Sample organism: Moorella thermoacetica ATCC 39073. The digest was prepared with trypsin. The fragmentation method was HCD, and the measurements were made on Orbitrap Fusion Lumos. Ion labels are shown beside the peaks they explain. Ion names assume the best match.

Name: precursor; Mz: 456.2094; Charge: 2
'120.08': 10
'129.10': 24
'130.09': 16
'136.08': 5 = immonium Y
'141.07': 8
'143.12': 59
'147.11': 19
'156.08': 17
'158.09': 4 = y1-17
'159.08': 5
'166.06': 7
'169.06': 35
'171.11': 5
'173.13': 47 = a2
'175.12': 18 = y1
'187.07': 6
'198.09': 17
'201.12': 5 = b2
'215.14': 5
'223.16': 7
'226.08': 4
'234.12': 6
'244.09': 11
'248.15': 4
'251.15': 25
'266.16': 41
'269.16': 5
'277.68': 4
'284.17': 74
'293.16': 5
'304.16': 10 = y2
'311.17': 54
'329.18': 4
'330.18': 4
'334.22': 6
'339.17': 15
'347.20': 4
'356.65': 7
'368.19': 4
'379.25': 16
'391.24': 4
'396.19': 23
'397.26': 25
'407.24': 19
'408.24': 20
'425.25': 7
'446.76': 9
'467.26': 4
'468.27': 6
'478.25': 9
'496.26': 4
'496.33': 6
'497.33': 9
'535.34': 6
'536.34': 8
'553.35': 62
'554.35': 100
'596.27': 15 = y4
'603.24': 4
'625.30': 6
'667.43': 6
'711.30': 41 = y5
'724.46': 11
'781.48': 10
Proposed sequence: TVDYEER
Match confidence: 0.30